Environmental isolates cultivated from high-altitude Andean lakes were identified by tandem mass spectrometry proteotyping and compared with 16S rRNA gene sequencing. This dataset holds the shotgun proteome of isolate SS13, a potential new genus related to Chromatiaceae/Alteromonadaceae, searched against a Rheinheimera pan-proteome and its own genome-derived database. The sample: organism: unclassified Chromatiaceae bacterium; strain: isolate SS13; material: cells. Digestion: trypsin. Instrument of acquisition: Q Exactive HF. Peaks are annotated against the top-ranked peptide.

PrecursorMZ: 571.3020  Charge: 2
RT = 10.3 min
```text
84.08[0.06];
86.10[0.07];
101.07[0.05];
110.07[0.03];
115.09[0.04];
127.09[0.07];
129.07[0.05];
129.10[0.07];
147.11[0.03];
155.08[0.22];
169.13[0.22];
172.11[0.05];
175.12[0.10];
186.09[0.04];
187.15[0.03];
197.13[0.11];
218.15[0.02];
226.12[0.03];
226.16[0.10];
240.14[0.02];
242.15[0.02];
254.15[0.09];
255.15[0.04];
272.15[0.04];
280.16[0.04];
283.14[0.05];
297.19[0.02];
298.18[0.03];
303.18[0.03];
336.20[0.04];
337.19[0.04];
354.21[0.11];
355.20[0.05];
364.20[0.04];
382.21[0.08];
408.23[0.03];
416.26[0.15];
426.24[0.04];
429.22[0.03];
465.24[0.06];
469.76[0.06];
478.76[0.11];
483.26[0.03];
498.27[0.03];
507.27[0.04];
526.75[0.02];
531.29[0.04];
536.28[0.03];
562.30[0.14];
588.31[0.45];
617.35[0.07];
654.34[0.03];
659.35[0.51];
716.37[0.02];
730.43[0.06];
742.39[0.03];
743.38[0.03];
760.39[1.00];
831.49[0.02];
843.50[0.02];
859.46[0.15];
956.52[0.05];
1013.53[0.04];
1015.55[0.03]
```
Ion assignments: 175.12 y1 | 303.18 y2 | 416.26 y3 | 531.29 y4 | 588.31 y5 | 659.35 y6 | 760.39 y7 | 859.46 y8 | 956.52 y9 | 478.76 y9++ | 1013.53 y10 | 507.27 y10++ | 129.07 b2 | 186.09 b3 | 283.14 b4 | 382.21 b5 | 483.26 b6 | 742.39 y7-H2O | 743.38 y7-NH3 | 469.76 y9-H2O++ | 498.27 y10-H2O++ | 364.20 b5-H2O | 465.24 b6-H2O | 536.28 b7-H2O | 101.07 a2 | 354.21 a5 | 562.30 precursor-H2O++ | 127.09 int(GP-CO) | 155.08 int(GP) | 169.13 int(PV-CO) | 197.13 int(PV) | 226.12 int(AGP) | 242.15 int(IQ) | 254.15 int(GPV) | 280.16 int(PVT-H2O) | 298.18 int(PVT) | 355.20 int(GPVT) | 426.24 int(PVTAG) | 86.10 immonium L/I
Top hit: GAGPVTAGDIQR
Probability correct: 99%
Other contenders: n/a
PTMs: none
Chemical formula: C47H80N16O17
Intensity explained: 83%
Bond coverage: 10 of 11
Neutral mass: 1140.589 Da
Stretches of unproven order: G1-A2